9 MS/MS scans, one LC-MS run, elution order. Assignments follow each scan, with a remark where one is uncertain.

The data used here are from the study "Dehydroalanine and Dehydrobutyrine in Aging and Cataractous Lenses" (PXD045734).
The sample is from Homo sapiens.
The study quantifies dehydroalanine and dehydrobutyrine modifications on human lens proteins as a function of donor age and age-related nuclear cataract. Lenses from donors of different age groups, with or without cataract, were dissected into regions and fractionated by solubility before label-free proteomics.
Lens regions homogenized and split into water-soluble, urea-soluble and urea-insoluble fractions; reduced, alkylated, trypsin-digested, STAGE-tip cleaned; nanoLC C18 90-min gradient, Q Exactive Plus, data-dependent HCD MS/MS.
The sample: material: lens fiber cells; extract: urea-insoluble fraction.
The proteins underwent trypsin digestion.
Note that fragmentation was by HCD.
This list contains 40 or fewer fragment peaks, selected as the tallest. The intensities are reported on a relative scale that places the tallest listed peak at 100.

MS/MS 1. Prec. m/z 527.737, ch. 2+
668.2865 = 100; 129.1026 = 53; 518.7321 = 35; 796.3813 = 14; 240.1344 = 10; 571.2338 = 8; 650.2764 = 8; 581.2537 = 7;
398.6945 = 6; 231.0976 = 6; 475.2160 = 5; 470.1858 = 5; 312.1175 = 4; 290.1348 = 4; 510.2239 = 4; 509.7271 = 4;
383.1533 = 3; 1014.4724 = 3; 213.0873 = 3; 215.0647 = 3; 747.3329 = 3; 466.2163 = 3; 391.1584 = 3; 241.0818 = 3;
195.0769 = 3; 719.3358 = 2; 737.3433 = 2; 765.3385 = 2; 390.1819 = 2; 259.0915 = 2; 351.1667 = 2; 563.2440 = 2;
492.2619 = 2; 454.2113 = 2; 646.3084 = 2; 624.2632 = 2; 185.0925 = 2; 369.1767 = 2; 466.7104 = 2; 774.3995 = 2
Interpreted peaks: nothing assigned
Proposed peptides: unassigned

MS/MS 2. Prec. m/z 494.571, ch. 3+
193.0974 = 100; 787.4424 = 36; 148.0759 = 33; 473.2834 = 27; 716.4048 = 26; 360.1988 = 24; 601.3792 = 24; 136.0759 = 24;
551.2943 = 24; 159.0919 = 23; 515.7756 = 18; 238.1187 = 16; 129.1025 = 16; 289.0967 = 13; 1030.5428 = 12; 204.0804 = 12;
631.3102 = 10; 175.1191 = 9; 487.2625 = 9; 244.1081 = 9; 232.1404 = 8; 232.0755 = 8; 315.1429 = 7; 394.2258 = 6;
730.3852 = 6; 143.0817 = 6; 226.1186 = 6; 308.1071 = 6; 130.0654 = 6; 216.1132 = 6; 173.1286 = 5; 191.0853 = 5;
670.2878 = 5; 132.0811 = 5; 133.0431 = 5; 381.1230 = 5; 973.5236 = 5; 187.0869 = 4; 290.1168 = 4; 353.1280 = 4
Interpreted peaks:
175.1191 y1
232.1404 y2
360.1988 y3
473.2834 y4
601.3792 y5
716.4048 y6
787.4424 y7
394.2258 y7++
973.5236 y8
487.2625 y8++
1030.5428 y9
515.7756 y9++
551.2943 y10++
631.3102 y11++
381.1230 b2
193.0974 a1
353.1280 a2
204.0804 internal-C[+57.0215]A-CO
216.1132 internal-GW-CO
232.0755 internal-C[+57.0215]A
244.1081 internal-GW
289.0967 internal-C[+57.0215]AG
315.1429 internal-AGW
133.0431 C(cam) immonium
136.0759 Y immonium
159.0919 W immonium
Proposed peptides: {"[+57.0215]-YC[+57.0215]AGWADKIQGR": "85%", "anything else": "15%"}
Matched intensity: 78%

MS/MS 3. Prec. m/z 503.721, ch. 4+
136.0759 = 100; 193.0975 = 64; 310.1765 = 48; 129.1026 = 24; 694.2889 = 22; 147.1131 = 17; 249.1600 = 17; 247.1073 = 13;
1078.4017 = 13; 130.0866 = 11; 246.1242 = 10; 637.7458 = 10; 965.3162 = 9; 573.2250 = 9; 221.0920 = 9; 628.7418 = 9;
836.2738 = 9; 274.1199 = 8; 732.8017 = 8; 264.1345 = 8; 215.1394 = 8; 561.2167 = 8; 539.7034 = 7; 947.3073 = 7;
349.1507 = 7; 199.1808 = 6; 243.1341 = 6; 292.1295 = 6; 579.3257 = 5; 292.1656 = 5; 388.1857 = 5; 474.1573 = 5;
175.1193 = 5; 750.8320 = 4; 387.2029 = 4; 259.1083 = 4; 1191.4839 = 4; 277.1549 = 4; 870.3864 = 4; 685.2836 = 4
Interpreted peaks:
147.1131 y1
310.1765 y2
870.3864 y7
573.2250 y9++
637.7458 y10++
694.2889 y11++
750.8320 y12++
221.0920 b2
349.1507 b3
129.1026 y1-H2O
130.0866 y1-NH3
292.1656 y2-H2O
628.7418 y10-H2O++
685.2836 y11-H2O++
193.0975 a2
215.1394 internal-LE-CO
243.1341 internal-LE
249.1600 internal-YI-CO
264.1345 internal-YQ-CO
277.1549 internal-YI
292.1295 internal-YQ
136.0759 Y immonium
Proposed peptides: {"GYQYILEC[+57.0215]DH[+57.0215]HGGDYK": "30%", "GYQYILEC[+57.0215]DHH[+57.0215]GGDYK": "30%", "GYQYILEC[+57.0215]DHHGGD[+57.0215]YK": "5%", "anything else": "35%"}
The peaks do not settle the modification site.

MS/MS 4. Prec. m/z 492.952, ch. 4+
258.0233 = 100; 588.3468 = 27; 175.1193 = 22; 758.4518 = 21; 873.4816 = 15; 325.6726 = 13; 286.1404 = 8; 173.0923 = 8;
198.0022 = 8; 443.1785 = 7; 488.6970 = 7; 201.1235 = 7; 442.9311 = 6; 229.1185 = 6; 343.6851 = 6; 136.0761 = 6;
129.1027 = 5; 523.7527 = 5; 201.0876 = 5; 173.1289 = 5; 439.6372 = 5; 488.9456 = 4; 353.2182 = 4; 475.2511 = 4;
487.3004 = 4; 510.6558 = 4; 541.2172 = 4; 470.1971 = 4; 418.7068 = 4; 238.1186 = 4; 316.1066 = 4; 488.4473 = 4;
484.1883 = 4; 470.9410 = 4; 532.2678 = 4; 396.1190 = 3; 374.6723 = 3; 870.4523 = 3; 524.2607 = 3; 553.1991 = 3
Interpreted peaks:
175.1193 y1
325.6726 y5++
418.7068 y7++
475.2511 y8++
532.2678 y9++
541.2172 y14+++
442.9311 y15++++
201.0876 b2
374.6723 y6-NH3++
523.7527 y9-NH3++
173.0923 a2
488.4473 prec-H2O++++
488.6970 prec-NH3++++
443.1785 y15++++ M+1
488.9456 prec-NH3++++ M+1
Proposed peptides: {"AEFSGEC[+57.0215]SNLADRGFDR with a calcium ion in place of two protons (+37.947 Da) (unlocalised)": "40%", "anything else": "60%"}

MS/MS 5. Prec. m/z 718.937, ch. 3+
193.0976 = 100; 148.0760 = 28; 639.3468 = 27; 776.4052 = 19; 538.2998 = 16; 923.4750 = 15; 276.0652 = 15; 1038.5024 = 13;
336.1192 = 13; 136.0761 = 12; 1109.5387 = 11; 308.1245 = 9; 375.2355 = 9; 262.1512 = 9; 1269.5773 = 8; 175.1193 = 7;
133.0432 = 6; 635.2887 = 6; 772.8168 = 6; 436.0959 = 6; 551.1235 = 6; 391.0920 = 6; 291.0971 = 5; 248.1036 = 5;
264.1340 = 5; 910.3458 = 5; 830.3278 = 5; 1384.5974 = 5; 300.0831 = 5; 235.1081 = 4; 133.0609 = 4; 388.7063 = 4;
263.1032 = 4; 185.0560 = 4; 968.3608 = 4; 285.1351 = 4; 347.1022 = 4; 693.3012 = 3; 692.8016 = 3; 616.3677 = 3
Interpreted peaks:
175.1193 y1
262.1512 y2
375.2355 y3
538.2998 y4
639.3468 y5
776.4052 y6
388.7063 y6++
923.4750 y7
1038.5024 y8
1109.5387 y9
1269.5773 y10
635.2887 y10++
1384.5974 y11
692.8016 y11++
772.8168 y12++
830.3278 y13++
910.3458 y14++
336.1192 b2
193.0976 a1
308.1245 a2
235.1081 internal-DF-CO
263.1032 internal-DF
276.0652 internal-DC[+57.0215]
285.1351 internal-FH
347.1022 internal-DC[+57.0215]A
391.0920 internal-DC[+57.0215]D
436.0959 internal-C[+57.0215]DC[+57.0215]
551.1235 internal-DC[+57.0215]DC[+57.0215]
133.0432 C(cam) immonium
136.0761 Y immonium
693.3012 y11++ M+1
Proposed peptides: {"[+57.0215]-YDC[+57.0215]DC[+57.0215]DC[+57.0215]ADFHTYLSR": "60%", "YD[+57.0215]C[+57.0215]DC[+57.0215]DC[+57.0215]ADFHTYLSR": "10%", "anything else": "30%"}
The peaks do not settle the modification site.

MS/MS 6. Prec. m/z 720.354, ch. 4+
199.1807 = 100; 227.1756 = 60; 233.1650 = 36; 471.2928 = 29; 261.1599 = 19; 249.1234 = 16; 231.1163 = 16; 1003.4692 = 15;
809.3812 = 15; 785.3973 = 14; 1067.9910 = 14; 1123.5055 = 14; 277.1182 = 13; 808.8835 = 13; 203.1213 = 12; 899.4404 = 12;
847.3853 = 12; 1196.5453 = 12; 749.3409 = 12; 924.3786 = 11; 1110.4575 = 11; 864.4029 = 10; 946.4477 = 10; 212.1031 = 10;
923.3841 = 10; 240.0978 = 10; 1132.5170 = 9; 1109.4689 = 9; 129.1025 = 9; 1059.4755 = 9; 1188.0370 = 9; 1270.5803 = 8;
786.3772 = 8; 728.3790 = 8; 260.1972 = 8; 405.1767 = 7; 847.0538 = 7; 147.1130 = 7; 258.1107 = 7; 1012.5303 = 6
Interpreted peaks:
147.1130 y1
260.1972 y2
471.2928 y4
728.3790 y6
785.3973 y7
899.4404 y8
1012.5303 y9
808.8835 y14++
946.4477 y16++
1003.4692 y17++
1067.9910 y18++
1196.5453 y20++
847.0538 y21+++
227.1756 b2
129.1025 y1-H2O
864.4029 y15-NH3++
1059.4755 y18-NH3++
1123.5055 y19-NH3++
1188.0370 y20-NH3++
199.1807 a2
212.1031 internal-PN
233.1650 internal-IF-CO
240.0978 internal-EQ-H2O
249.1234 internal-FE-CO
258.1107 internal-EQ
261.1599 internal-IF
277.1182 internal-FE
405.1767 internal-FEQ
809.3812 y14++ M+1
847.3853 y21+++ M+1
Proposed peptides: {"IIIFEQENFQGHSH[+57.0215]ELNGPC[+57.0215]PNLK": "35%", "IIIFEQENFQGH[+57.0215]SHELNGPC[+57.0215]PNLK": "30%", "IIIFEQENFQGHSHE[+57.0215]LNGPC[+57.0215]PNLK": "10%", "anything else": "25%"}
The peaks do not settle the modification site.

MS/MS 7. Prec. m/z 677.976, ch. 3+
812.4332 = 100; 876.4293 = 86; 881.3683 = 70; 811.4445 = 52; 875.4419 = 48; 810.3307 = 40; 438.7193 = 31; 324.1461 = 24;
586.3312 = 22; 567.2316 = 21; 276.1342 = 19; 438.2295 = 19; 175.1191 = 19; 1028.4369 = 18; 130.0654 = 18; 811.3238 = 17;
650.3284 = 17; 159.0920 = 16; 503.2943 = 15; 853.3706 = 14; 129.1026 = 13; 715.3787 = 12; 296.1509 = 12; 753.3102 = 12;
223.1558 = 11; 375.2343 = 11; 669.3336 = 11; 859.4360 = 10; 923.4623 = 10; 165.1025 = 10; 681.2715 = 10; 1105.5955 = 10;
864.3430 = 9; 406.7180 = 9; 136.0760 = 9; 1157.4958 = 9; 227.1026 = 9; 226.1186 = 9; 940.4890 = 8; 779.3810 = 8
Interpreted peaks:
175.1191 y1
375.2343 y3
503.2943 y4
650.3284 y5
876.4293 y7
438.7193 y7++
324.1461 b2
567.2316 b4
753.3102 b5
810.3307 b6
881.3683 b7
1028.4369 b8
586.3312 y5-CH4SO
715.3787 y6-CH4SO
406.7180 y7-CH4SO++
940.4890 y8-CH4SO
864.3430 b7-NH3
296.1509 a2
853.3706 a7
226.1186 internal-QP
227.1026 internal-PQ[+0.9840]
276.1342 internal-FQ
159.0920 W immonium
Proposed peptides: {"HWNEWGAFQPQ[+0.9840]M[+15.9949]QSLR": "55%", "HWNEWGAFQ[+0.9840]PQM[+15.9949]QSLR": "45%"}
The peaks do not settle the modification site.

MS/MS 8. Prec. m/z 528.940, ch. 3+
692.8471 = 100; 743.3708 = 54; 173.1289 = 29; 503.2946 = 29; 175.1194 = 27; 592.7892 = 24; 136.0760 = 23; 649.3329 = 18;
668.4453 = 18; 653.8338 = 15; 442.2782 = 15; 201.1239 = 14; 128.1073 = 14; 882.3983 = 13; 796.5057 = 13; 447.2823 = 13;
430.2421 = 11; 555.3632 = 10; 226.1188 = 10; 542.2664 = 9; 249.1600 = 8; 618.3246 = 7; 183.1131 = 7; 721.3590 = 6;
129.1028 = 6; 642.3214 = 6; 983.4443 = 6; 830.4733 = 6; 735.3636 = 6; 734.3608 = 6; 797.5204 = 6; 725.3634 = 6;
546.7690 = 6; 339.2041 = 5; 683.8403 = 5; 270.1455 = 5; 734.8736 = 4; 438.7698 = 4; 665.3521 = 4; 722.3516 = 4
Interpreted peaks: nothing assigned
Proposed peptides: unknown

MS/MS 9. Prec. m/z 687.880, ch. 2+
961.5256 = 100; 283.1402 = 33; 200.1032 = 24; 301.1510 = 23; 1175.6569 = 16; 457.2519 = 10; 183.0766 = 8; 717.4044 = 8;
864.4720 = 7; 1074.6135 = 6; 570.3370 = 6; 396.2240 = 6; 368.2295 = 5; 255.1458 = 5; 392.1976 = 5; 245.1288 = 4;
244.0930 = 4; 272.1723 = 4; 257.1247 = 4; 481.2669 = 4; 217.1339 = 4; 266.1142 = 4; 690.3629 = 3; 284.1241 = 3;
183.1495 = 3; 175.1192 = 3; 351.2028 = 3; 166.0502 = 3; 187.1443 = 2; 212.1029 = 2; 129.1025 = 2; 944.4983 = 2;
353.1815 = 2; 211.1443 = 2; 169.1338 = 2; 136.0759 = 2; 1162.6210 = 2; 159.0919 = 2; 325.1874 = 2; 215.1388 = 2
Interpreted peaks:
175.1192 y1
272.1723 y2
457.2519 y5
570.3370 y6
717.4044 y7
864.4720 y8
961.5256 y9
481.2669 y9++
1074.6135 y10
1175.6569 y11
200.1032 b2
301.1510 b3
255.1458 y2-NH3
944.4983 y9-NH3
183.0766 b2-NH3
283.1402 b3-H2O
284.1241 b3-NH3
396.2240 b4-H2O
183.1495 internal-LP-CO
187.1443 internal-TL-CO
211.1443 internal-LP
215.1388 internal-TL
217.1339 internal-PF-CO
245.1288 internal-PF
392.1976 internal-PFF
Proposed peptides: {"AQTLPFFLGGAPR": "99%"}
Matched intensity: 87%